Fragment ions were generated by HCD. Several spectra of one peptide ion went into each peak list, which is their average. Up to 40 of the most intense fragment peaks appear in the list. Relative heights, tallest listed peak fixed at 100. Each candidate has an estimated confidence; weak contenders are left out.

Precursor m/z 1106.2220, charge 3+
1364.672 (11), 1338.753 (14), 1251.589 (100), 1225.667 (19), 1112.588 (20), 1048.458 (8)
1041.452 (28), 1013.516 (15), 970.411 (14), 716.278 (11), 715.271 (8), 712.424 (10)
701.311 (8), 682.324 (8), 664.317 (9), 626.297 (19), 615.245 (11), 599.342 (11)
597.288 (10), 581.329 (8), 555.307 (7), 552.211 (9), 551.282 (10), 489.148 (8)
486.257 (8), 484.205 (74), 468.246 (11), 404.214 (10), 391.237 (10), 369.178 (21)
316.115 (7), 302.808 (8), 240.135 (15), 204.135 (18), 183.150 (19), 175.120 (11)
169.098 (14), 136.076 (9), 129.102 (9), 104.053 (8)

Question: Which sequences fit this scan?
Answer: ESGLVLLDGEVLLPAAEDMLPIAC[+57.0215]QMFAEGK [99%]

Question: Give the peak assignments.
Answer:
ion	m/z
immonium M	104.053
y1-H2O	129.102
int. PA	169.098
y2	204.135
int. PAA	240.135
int. AED	316.115
b4-H2O	369.178
y4	404.214
b5-H2O	468.246
int. PAAED	484.205
b5	486.257
y5	551.282
b6-H2O	581.329
b6	599.342
int. PAAEDM	615.245
y11 2+	626.297
y6-H2O	664.317
y6	682.324
int. PIAC[+57.0215]QM	701.311
b7	712.424
y8	970.411
b10	1013.516
y9	1041.452
b11	1112.588
b12	1225.667
y11	1251.589
b13	1338.753
y12	1364.672

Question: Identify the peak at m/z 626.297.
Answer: The peak at m/z 626.297 is y11 2+: the last 11 residues (PIACQMFAEGK), charge 2+.

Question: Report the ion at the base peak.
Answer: The identity of the m/z 1251.589 peak is y11: the last 11 residues (PIACQMFAEGK), charge 1+.